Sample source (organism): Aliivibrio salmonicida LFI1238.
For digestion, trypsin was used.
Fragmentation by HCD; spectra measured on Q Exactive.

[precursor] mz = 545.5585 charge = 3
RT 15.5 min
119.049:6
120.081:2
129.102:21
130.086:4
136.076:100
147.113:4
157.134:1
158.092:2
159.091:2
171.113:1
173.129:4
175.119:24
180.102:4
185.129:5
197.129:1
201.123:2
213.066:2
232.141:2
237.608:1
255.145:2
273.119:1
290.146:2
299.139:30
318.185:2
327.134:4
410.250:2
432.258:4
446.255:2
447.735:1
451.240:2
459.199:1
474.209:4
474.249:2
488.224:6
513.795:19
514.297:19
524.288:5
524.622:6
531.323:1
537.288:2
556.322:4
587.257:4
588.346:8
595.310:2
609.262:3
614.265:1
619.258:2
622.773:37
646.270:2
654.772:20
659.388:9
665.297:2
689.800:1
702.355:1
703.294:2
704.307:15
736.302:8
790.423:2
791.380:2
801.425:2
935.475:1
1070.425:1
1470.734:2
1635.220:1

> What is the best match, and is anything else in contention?
YYAM[+15.9949]DRDNNWDR - 99%

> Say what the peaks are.
175.119 [y1], 290.146 [y2], 704.307 [y5], 488.224 [y7^2], 619.258 [y9^2], 654.772 [y10^2], 736.302 [y11^2], 327.134 [b2], 158.092 [y1-NH3], 273.119 [y2-NH3], 459.199 [y3-NH3], 587.257 [y9-CH4SO^2], 622.773 [y10-CH4SO^2], 299.139 [a2], 136.076 [Y immonium], 159.091 [W immonium]
Probably co-isolated: RGM[+15.9949]IKDQMAGVTGVR, 3+, precursor 545.62. Ions: 432.258 [y4], 474.249 [b4], 531.323 [y5], 588.346 [y6], 659.388 [y7], 790.423 [y8]